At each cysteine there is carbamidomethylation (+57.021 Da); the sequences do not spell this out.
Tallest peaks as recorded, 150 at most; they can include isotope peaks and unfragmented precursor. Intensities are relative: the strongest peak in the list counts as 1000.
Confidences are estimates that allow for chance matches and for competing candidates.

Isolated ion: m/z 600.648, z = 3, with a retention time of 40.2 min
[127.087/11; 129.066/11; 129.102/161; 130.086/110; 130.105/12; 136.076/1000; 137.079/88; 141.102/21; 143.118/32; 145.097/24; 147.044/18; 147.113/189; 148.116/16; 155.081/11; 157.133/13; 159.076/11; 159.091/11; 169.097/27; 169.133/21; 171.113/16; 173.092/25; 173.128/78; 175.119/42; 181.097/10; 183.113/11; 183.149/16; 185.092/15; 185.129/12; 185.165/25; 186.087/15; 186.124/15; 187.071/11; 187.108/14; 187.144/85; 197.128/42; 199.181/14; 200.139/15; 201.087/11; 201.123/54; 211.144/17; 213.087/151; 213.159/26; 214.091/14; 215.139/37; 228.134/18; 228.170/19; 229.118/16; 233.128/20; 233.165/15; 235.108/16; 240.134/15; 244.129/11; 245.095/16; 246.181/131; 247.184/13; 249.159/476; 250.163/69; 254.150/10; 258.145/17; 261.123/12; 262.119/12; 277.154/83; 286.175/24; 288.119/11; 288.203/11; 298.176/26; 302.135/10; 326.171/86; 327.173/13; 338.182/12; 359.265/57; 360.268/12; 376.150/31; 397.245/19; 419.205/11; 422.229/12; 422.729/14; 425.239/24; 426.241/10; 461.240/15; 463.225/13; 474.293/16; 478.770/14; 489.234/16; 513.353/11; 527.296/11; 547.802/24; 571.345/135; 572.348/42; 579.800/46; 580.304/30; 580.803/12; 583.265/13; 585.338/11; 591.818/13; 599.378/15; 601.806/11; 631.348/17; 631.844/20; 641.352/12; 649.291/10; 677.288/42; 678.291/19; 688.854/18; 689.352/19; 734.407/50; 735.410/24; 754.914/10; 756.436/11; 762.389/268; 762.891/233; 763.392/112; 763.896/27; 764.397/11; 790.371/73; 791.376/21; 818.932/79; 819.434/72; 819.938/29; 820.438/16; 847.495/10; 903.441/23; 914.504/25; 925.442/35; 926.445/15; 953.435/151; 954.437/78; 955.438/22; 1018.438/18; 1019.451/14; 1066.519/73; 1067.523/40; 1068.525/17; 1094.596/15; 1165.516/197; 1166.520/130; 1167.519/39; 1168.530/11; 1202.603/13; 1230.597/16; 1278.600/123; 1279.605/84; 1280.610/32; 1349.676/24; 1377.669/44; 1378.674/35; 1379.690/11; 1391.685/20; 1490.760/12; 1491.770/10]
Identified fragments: 136.076 (Imm-Y), 249.159 (a2), 762.389 (y12^2+), 762.891 (y12^2+ isotope), 147.113 (y1), 129.102 (y1-H2O), 953.435 (b7), 213.087 (internal PD), 571.345 (y5), 246.181 (y2), 763.392 (y12^2+ 2nd isotope), 130.086 (y1-NH3), 137.079 (Imm-Y isotope), 326.171 (internal PDI), 277.154 (b2), 818.932 (y13^2+), 954.437 (b7 isotope), 1066.519 (b8), 819.434 (y13^2+ isotope), 250.163 (a2 isotope), 359.265 (y3), 201.123 (internal DI-CO), 734.407 (y6), 572.348 (y5 isotope), 1067.523 (b8 isotope), 925.442 (a7), 376.150 (internal YPD), 819.938 (y13^2+ 2nd isotope), 763.896 (y12^2+ 3rd isotope), 213.159 (internal IV), 185.165 (internal IV-CO), 286.175 (y5^2+), 425.239 (internal PDIV), 735.410 (y6 isotope), 955.438 (b7 2nd isotope), 631.844 (y10^2+ isotope), 233.128 (internal YP-CO), 689.352 (y11^2+ isotope), 228.170 (y2-H2O), 688.854 (y11^2+), 631.348 (y10^2+), 1068.525 (b8 2nd isotope), 474.293 (y4), 489.234 (internal IYPD), 148.116 (y1 isotope), 820.438 (y13^2+ 3rd isotope), 229.118 (internal DI), 926.445 (a7 isotope), 185.092 (internal PD-CO), 214.091 (internal PD isotope), 247.184 (y2 isotope), 327.173 (internal PDI isotope), 360.268 (y3 isotope), 130.105 (y1-H2O isotope), 261.123 (internal YP), 419.205 (internal FDR), 847.495 (y7), 426.241 (internal PDIV isotope)
Peptide call: YLFDREEIYPDIVK
ID confidence: 99%
Also possible: n/a
Mods: none
Molecular formula: C85H126N18O25
Monoisotopic mass: 1798.9142 Da
Explained intensity: 67%
Backbone bonds with an ion: 11 of 13
Neutral mass: 1798.922 Da

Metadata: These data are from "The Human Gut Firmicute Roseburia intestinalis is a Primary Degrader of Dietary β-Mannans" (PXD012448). Material from Roseburia intestinalis L1-82 was analysed. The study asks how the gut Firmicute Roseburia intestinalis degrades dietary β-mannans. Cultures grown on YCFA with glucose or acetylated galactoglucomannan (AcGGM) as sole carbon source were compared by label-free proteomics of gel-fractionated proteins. Experimental condition: strain: L1-82; genome: PRJNA30005; medium: YCFA with 0.5% glucose; time: mid-exponential phase. Cleaved with trypsin. Measured on Q Exactive (HCD).